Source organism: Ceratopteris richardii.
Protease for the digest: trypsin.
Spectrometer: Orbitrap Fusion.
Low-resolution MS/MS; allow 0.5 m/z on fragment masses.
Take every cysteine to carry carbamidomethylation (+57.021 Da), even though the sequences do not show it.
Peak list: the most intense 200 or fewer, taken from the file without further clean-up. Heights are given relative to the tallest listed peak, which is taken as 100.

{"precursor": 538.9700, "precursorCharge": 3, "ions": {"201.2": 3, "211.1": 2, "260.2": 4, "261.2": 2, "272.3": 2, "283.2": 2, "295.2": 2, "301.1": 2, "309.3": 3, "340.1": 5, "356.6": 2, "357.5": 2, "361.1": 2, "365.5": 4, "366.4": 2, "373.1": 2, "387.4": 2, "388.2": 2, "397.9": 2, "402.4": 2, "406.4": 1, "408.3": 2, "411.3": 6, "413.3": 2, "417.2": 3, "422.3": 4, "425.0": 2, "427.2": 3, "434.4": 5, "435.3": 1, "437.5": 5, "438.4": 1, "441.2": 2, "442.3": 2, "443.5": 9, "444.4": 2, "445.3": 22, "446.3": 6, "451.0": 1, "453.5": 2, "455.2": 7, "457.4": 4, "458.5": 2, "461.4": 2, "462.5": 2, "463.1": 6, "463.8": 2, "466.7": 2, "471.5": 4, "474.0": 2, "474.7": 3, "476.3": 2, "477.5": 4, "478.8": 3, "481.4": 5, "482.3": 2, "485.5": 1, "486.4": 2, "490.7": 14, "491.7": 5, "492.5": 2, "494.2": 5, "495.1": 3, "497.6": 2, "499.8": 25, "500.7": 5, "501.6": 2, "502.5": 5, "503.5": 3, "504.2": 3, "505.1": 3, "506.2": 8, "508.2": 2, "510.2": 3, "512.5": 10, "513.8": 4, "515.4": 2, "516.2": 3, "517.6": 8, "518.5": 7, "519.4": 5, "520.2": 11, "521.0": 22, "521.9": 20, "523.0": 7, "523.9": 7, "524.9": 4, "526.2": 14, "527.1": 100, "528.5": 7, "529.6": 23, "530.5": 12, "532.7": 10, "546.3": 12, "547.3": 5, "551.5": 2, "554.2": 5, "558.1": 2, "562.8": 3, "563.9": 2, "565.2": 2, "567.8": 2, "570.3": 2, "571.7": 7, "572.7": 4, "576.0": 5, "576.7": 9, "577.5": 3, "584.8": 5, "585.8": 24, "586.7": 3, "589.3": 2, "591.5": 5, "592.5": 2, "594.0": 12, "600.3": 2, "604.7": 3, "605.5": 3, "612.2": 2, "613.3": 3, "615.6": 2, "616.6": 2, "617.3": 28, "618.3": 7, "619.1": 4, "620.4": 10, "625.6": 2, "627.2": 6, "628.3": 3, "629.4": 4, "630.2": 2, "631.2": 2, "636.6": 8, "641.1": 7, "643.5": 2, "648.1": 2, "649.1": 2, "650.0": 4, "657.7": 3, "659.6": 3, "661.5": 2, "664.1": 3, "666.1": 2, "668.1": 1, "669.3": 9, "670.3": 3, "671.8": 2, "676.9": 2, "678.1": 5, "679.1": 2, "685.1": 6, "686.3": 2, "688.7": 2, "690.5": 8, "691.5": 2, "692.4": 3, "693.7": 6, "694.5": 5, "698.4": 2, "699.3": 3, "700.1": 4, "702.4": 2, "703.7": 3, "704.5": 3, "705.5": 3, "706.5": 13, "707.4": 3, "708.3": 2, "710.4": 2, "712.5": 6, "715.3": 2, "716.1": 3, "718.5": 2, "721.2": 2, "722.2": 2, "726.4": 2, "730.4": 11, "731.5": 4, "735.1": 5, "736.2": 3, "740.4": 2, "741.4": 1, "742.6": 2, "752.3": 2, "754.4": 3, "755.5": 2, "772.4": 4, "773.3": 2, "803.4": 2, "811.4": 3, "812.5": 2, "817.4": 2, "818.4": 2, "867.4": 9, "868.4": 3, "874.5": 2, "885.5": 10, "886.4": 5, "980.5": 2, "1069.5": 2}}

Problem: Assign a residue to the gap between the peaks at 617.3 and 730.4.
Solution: The gap equals 113.1 and corresponds to leucine or isoleucine (L/I), which has a residue mass of 113.1.

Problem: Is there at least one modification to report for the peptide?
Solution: No.

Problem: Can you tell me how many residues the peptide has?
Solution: 16 amino acid residues.

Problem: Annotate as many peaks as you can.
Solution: y5+ = 445.3 | y6+ = 546.3 | y7+ = 617.3 | y8+ = 730.4 | y11++ = 529.6 | y12++ = 594.0 | b7+ = 772.4 | b8+ = 885.5 | b8++ = 443.5 | b9++ = 499.8 | b11++ = 585.8 | y13-H2O++ = 620.4 | b9-H2O++ = 490.7 | b10-H2O++ = 526.2 | b11-H2O++ = 576.7 | y5+ iso1 = 446.3 | y6+ iso1 = 547.3 | y7+ iso1 = 618.3 | y8+ iso1 = 731.5 | b7+ iso1 = 773.3 | b8+ iso1 = 886.4

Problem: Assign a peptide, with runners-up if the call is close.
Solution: EVEAETLLIATGAVAK, probability 99%

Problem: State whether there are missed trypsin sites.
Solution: There are none.